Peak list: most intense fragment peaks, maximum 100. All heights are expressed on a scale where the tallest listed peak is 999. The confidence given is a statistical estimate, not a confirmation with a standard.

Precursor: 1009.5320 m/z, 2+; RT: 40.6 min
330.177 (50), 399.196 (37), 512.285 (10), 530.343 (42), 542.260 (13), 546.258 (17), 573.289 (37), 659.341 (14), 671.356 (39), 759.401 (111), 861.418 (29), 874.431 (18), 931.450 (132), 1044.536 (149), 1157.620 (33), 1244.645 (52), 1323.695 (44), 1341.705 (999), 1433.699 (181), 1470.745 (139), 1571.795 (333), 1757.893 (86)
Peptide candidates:
* FLSVTEPSLLGDGGDLEIR (0.99)
Mods: none
Theoretical neutral mass: 2017.0368 Da
Mass error: +6.3 ppm
Share of listed intensity explained: 84%
Backbone bonds with an ion: 10 of 18
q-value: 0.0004
Order not fixed by the main ion series: F1-L2, S3-V4, G13-R19
Fragment assignments: 759.401 y7; 874.431 y8; 931.450 y9; 1044.536 y10; 1157.620 y11; 1244.645 y12; 1341.705 y13; 671.356 y13++; 1470.745 y14; 1571.795 y15; 1757.893 y17; 1323.695 y13-H2O; 659.341 b6-H2O

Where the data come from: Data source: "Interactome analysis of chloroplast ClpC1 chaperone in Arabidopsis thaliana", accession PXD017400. The specimen is from Arabidopsis thaliana. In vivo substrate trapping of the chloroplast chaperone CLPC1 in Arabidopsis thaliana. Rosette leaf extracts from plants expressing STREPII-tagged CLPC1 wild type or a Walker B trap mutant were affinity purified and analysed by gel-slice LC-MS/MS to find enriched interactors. Conditions of this sample: material: rosette leaf, StrepTactin affinity eluate. Digestion: trypsin. Instrument = Q Exactive.